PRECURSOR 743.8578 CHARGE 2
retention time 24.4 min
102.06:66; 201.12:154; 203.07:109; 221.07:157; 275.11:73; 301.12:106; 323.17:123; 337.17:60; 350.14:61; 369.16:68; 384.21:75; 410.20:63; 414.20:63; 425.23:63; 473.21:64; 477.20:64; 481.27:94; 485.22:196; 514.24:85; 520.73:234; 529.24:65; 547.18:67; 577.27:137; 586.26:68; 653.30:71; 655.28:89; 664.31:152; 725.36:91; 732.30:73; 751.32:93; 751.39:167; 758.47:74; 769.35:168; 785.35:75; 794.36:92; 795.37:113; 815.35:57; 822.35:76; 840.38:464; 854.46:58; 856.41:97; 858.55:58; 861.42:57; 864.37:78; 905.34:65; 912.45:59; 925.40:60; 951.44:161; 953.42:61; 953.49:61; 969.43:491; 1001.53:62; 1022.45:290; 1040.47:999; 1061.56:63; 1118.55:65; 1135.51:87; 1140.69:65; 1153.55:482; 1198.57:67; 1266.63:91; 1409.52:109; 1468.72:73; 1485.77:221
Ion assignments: {"221.07": "y2", "410.20": "b5", "769.35": "b10", "840.38": "b11", "969.43": "b12", "1040.47": "b13", "1153.55": "b14", "1266.63": "b15", "664.31": "b9-H2O", "1022.45": "b13-H2O", "323.17": "PGPA internal"}
Leading candidate: SPGPASAGGSAEALLSD (0.90)
Modified residues: none | Formula: C61H99N17O26 | Calculated monoisotopic mass: 1485.6947 Da | Mass error: +4.3 ppm | Matched intensity: 43% | Bond coverage: 7 of 16 | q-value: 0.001 | Species: Homo sapiens

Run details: Sample species: Homo sapiens. Sample details: run type: fraction series; strain: IHW09043; material: HLA-homozygous B lymphoblastoid cells; medium: RPMI with 15% fetal bovine serum and sodium pyruvate; extract: HLA-DQ-bound peptides (SPVL3 antibody affinity eluate); fraction: RP-HPLC fraction 20. Which protease was used? None; the peptides were measured undigested. Data were collected on TripleTOF 5600.